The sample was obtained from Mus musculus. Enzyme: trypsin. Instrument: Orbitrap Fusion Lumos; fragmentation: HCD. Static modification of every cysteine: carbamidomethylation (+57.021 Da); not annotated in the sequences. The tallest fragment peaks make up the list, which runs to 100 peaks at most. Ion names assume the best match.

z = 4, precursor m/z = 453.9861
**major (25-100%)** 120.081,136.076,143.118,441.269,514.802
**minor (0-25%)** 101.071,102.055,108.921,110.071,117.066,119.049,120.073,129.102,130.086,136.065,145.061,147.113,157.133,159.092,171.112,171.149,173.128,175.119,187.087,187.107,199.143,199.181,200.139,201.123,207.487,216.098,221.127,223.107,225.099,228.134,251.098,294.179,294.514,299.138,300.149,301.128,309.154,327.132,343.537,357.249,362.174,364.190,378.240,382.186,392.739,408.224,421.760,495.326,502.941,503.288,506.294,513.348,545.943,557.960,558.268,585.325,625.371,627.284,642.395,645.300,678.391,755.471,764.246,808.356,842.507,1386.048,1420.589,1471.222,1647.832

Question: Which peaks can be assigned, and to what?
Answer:
- 147.11: y1
- 357.25: y3
- 513.35: y4
- 642.40: y5
- 755.47: y6
- 378.24: y6++
- 842.51: y7
- 421.76: y7++
- 503.29: y8++
- 145.06: b2
- 645.30: b6
- 808.36: b7
- 129.10: y1-H2O
- 130.09: y1-NH3
- 625.37: y5-NH3
- 627.28: b6-H2O
- 117.07: a2
- 102.06: E immonium
- 110.07: H immonium
- 136.08: Y immonium

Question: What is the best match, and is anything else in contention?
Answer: GSYHSLYYSIERPLK (confidence 0.99)

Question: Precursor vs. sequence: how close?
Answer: Compared with the calculated m/z (453.9874), the error amounts to -2.9 ppm.

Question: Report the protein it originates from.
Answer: Very-long-chain (3R)-3-hydroxyacyl-CoA dehydratase 2 (Hacd2, Q9D3B1), residues 68 to 82.

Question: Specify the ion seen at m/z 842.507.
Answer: It is y7 at m/z 842.507: the last 7 residues (SIERPLK), charge 1+.

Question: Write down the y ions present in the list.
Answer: y1, y3, y4, y5, y6, y7 and y8.